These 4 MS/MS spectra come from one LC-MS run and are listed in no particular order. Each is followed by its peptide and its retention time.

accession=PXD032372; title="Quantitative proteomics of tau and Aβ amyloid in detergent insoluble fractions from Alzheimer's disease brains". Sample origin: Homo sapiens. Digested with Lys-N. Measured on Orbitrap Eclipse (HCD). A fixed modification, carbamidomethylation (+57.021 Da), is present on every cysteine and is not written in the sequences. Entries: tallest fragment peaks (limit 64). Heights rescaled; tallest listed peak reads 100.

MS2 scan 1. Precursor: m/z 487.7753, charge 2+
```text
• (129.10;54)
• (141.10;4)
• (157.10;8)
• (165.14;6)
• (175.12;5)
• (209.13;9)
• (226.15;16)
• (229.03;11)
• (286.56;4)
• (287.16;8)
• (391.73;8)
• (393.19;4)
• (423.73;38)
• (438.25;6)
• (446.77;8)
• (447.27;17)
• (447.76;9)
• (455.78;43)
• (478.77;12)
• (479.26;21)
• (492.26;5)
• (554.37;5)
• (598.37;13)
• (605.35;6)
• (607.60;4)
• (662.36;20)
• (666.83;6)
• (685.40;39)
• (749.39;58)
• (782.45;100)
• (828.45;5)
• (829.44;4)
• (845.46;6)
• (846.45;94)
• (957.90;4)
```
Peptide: KPSGLVM[+15.9949]AR
Probability: 99%
Ions assigned:
175.12	y1
209.13	b2-NH3
226.15	b2
391.73	y8-CH4SO 2+
393.19	y3
423.73	y8 2+
455.78	precursor-CH4SO 2+
478.77	precursor-H2O 2+
479.26	precursor-NH3 2+
492.26	y4
598.37	y6-CH4SO
605.35	y5
662.36	y6
685.40	y7-CH4SO
749.39	y7
782.45	y8-CH4SO
828.45	y8-H2O
846.45	y8
Eluted at 20.5 min

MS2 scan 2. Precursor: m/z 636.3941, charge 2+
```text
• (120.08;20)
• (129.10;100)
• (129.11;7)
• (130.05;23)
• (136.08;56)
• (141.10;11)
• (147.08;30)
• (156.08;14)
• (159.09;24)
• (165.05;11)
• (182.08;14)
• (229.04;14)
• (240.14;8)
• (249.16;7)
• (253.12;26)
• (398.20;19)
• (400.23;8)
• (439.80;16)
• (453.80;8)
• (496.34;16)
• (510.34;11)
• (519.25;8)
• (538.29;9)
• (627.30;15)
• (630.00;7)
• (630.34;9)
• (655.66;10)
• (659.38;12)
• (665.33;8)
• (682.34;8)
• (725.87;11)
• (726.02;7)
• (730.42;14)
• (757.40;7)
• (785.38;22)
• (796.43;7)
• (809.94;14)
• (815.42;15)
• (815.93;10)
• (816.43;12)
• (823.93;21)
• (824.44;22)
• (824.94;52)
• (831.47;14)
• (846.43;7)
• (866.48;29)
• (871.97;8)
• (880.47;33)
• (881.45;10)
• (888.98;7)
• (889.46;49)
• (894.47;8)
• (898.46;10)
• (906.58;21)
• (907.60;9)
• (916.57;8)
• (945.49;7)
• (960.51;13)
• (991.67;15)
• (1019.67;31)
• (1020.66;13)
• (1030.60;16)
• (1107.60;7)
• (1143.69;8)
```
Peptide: KLNPRLAILYA
Probability: 99%
Ions assigned:
129.11	immonium R
136.08	immonium Y
253.12	y2
453.80	b8 2+
510.34	b9 2+
906.58	b8
916.57	y8
991.67	a9
1019.67	b9
1030.60	y9
1143.69	y10
Apparently also in the isolation window: KEGVREVFETATRAALQ [z=3] - y1 147.08, y6 659.38, y7 730.42, y8 831.47, y9 960.51
Eluted at 66.2 min

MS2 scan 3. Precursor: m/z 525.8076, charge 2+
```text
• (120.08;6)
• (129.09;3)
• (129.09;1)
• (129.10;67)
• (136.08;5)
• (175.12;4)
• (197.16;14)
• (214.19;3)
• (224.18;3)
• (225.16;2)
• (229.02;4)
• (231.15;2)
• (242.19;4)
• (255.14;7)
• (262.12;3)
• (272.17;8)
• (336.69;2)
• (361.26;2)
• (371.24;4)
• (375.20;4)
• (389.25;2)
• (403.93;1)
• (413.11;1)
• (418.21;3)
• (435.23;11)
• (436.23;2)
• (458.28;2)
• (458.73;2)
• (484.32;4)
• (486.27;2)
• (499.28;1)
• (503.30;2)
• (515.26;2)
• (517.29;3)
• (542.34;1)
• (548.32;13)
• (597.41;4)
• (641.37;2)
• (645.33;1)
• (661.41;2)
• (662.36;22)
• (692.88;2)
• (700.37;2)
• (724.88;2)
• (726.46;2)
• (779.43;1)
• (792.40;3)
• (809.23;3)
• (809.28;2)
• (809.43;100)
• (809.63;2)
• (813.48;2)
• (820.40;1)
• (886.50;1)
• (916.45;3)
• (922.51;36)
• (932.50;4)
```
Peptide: KIFNLYPR
Probability: 99%
Ions assigned:
120.08	immonium F
136.08	immonium Y
175.12	y1
214.19	a2
224.18	b2-H2O
225.16	b2-NH3
242.19	b2
255.14	y2-NH3
262.12	internal-FN
272.17	y2
361.26	a3
371.24	b3-H2O
375.20	internal-IFN
389.25	b3
418.21	y3-NH3
435.23	y3
486.27	b4-NH3
503.30	b4
517.29	precursor-NH3 2+
548.32	y4
645.33	y5-NH3
662.36	y5
792.40	y6-NH3
809.43	y6
922.51	y7
Eluted at 51.7 min

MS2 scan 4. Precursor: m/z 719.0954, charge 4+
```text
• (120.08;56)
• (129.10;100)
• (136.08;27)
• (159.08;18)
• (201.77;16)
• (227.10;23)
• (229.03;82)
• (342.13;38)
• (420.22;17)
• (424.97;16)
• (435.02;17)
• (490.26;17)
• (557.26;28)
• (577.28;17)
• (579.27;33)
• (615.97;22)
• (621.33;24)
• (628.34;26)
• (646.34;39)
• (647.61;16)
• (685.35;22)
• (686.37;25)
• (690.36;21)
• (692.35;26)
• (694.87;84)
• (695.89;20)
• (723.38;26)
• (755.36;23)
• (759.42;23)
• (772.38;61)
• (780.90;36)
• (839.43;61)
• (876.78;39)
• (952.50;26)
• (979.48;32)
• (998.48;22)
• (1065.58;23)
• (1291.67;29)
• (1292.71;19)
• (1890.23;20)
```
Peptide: KIGEEQSPEDAEDGPPELLFIHGGHTA
Probability: 99%
Ions assigned:
120.08	immonium F
227.10	internal-PE
342.13	internal-PED
557.26	b10 2+
579.27	y6
646.34	y12 2+
685.35	b6
692.35	y7
694.87	y13 2+
723.38	y14 2+
755.36	b7-NH3
772.38	b7
780.90	y15 2+
839.43	y8
952.50	y9
998.48	b9
1065.58	y10
1291.67	y12
Eluted at 73.6 min